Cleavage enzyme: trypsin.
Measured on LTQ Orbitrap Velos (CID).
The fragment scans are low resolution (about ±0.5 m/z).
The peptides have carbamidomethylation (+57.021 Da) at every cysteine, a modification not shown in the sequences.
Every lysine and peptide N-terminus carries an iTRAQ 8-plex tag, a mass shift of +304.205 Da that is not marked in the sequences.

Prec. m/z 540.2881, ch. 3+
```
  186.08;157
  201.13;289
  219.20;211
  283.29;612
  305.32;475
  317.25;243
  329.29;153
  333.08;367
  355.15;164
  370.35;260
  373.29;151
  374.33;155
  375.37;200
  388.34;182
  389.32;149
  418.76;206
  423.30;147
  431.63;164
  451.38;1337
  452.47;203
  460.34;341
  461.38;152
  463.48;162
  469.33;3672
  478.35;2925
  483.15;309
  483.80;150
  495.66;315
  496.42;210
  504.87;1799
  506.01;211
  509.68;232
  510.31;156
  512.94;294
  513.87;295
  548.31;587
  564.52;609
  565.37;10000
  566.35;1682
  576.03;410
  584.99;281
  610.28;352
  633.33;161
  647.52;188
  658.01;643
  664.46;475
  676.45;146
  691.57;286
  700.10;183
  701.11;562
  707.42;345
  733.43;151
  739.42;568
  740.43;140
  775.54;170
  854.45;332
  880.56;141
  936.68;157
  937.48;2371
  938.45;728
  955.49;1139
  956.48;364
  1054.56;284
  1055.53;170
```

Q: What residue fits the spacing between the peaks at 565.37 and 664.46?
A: The gap equals 99.09 and corresponds to valine (V), which has a residue mass of 99.07.

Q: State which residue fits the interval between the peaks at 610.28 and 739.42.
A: The interval measures 129.14 and matches glutamate (E), residue mass 129.04.

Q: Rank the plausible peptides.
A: SM(ox)AEDTVNK [near certain]

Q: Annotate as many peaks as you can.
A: 283.29 is y2 2+ | 370.35 is b4 2+ | 418.76 is b5-H2O 2+ | 451.38 is y1 | 452.47 is y1 isotope | 469.33 is b6-H2O 2+ | 478.35 is b6 2+ | 565.37 is y2 | 566.35 is y2 isotope | 584.99 is b8 2+ | 610.28 is b3 | 664.46 is y3 | 739.42 is b4 | 740.43 is b4 isotope | 854.45 is b5 | 880.56 is y5 | 937.48 is b6-H2O | 938.45 is b6-H2O isotope | 955.49 is b6 | 956.48 is b6 isotope | 1054.56 is b7 | 1055.53 is b7 isotope

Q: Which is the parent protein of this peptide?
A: Glycerol-3-phosphate dehydrogenase, mitochondrial (Gpd2, P35571, Rattus norvegicus), residues 442 to 450.

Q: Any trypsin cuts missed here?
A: There are none.

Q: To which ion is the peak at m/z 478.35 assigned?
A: mz=478.35; ion=b6 2+; description=the first 6 residues (SMAEDT), charge 2+

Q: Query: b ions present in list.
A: b3, b4, b5, b6, b7 and b8.